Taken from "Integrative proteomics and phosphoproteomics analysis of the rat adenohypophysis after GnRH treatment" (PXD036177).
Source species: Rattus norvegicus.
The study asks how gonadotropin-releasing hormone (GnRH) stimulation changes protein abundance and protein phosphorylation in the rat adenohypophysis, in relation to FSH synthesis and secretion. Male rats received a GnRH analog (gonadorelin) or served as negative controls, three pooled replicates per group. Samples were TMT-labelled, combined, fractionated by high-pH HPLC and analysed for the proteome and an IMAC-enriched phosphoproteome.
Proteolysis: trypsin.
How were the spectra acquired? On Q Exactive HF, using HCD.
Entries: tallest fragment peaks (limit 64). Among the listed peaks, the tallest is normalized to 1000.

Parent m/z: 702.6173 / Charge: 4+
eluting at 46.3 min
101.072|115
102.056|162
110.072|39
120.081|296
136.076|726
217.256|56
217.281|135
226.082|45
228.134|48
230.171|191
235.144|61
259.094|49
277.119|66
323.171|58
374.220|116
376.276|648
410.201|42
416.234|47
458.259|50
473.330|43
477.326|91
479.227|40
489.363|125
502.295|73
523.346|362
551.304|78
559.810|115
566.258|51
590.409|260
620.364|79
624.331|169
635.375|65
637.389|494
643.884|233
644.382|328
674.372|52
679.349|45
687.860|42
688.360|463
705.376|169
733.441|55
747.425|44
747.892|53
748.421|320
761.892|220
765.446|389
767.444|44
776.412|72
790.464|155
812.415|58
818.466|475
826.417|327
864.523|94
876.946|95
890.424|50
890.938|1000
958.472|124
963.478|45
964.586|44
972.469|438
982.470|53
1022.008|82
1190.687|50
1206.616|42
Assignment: [TMT6plex]-ADETK[TMT6plex]DEQFEEYVQNFK[TMT6plex], 0.99
Calculated monoisotopic mass: 2806.4270 Da | Error: +4.7 ppm | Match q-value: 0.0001 | Residues the ladder does not order: A1-D2, E3-K5
Annotation: 890.938 is b11++; 136.076 is Imm-Y; 376.276 is y1+; 637.389 is y3+; 688.360 is b8++; 972.469 is b12++; 765.446 is y4+; 523.346 is y2+; 826.417 is b10++; 748.421 is y4-NH3+; 120.081 is Imm-F; 761.892 is b9++; 230.171 is intact tag; 624.331 is b7++; 102.056 is Imm-E; 101.072 is Imm-Q; 559.810 is b6++; 864.523 is y5+; 1022.008 is b13++; 620.364 is y3-NH3+; 502.295 is b5++; 277.119 is FE internal; 259.094 is EE internal; 228.134 is VQ internal; 416.234 is b2+; 679.349 is b8-H2O++